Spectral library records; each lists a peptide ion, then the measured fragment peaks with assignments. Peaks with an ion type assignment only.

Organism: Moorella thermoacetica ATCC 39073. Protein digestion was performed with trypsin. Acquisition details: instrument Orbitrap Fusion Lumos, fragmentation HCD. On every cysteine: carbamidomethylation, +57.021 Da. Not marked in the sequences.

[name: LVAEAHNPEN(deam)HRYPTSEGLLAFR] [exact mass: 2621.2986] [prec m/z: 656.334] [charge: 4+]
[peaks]
773.910 (9999) = y13++
185.165 (5068) = a2+
804.391 (4538) = y21+++ iso1
944.473 (3703) = y16++
804.055 (2378) = y21+++
175.119 (1615) = y1+
1001.496 (1614) = y17++
213.160 (1528) = b2+
831.423 (1383) = y14++
506.308 (1293) = y4+
393.223 (1046) = y3+
110.072 (972) = imm. H
676.418 (953) = y6+
935.468 (946) = y16-H2O++
409.183 (861) = internal-AEAH
252.108 (807) = internal-HN
992.990 (791) = y17-NH3++
1002.479 (660) = b18++
713.686 (632) = y18+++
737.365 (595) = y19+++
1090.597 (493) = y10+
$$$$
Match confidence: almost certain, 98%